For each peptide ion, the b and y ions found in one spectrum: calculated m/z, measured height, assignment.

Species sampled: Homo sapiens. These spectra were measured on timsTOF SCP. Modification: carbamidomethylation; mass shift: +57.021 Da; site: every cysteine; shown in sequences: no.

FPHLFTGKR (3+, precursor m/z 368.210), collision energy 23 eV
360.235	45	y3
382.187	63	b3
429.751	100	y7²⁺
461.283	54	y4
608.352	55	y5
721.436	41	y6

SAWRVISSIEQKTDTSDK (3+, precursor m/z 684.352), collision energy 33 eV
262.140	40	y2
397.698	71	y7²⁺
450.219	33	y4
461.727	65	y8²⁺
565.246	52	y5
582.791	69	y10²⁺
629.333	48	b11²⁺
666.294	60	y6
669.823	100	y12²⁺
713.409	65	b6
743.904	79	b13²⁺
794.389	45	y7
800.441	35	b7
801.418	47	b14²⁺
853.950	66	y15²⁺
887.473	56	b8
922.448	22	y8
952.971	67	b17²⁺
1000.557	23	b9
1051.490	32	y9
1129.600	31	b10

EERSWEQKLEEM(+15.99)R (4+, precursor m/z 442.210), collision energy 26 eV
259.092	65	b2
322.154	55	y2
411.213	100	y6²⁺
451.197	79	y3
475.242	45	y7²⁺
502.226	63	b4
580.240	61	y4
676.319	70	y10²⁺
688.305	72	b5
693.324	30	y5
821.419	29	y6
1444.670	6	b11

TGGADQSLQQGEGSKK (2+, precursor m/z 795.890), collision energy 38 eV
275.208	82	y2
287.135	50	b4
402.162	53	b5
419.261	55	y4
530.221	100	b6
605.325	57	y6
617.253	37	b7
730.337	82	b8
733.384	42	y7
858.395	7	b9
861.442	60	y8
974.527	55	y9
986.454	67	b10
1061.559	60	y10
1172.518	38	b12
1189.617	44	y11
1304.644	24	y12
1444.666	7	b15

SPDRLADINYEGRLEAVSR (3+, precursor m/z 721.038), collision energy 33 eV
444.257	82	y8²⁺
491.751	97	b9²⁺
561.299	47	y5
640.341	100	b6
674.383	44	y6
703.873	62	y12²⁺
755.368	76	b7
761.386	81	y13²⁺
853.447	66	y15²⁺
865.429	57	b15²⁺
868.452	23	b8
887.506	53	y8
950.482	62	b17²⁺
982.495	70	b9

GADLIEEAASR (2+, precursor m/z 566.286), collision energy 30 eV
244.093	100	b3
333.188	59	y3
357.177	51	b4
404.225	42	y4
470.261	73	b5
533.268	36	y5
662.310	62	y6
775.394	56	y7
799.383	62	b8

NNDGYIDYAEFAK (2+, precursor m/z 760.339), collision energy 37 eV
229.093	34	b2
344.120	45	b3
365.218	54	y3
401.142	64	b4
494.261	41	y4
564.205	79	b5
565.298	63	y5
677.289	16	b6
728.361	54	y6
792.316	24	b7
843.388	100	y7
955.379	25	b8
956.472	68	y8
1026.416	15	b9
1119.536	42	y9
1176.557	17	y10
1291.584	23	y11

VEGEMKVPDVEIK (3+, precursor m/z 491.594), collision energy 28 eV
260.197	50	y2
286.140	47	b3
337.663	40	b6²⁺
350.697	75	y6²⁺
387.197	49	b7²⁺
389.239	34	y3
415.182	54	b4
464.279	64	y8²⁺
488.308	65	y4
493.237	41	b9²⁺
529.799	38	y9²⁺
546.223	29	b5
603.335	49	y5
622.831	100	y11²⁺
674.318	46	b6
687.353	76	y12²⁺
700.388	78	y6
773.386	35	b7
799.456	58	y7
927.551	34	y8
985.466	32	b9
1058.591	20	y9

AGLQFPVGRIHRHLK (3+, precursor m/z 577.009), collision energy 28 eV
242.150	40	b3
397.256	22	y3
517.277	34	b5
553.357	16	y4
558.349	48	y9²⁺
606.875	100	y10²⁺
614.330	25	b6
680.410	66	y11²⁺
735.415	40	b13²⁺
744.439	92	y12²⁺
800.981	22	y13²⁺
829.492	4	y14²⁺

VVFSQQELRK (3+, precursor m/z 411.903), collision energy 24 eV
303.214	61	y2
401.233	66	y6²⁺
444.749	100	y7²⁺
518.283	94	y8²⁺
545.341	54	y4
567.817	62	y9²⁺
673.399	29	y5
801.458	46	y6
888.490	51	y7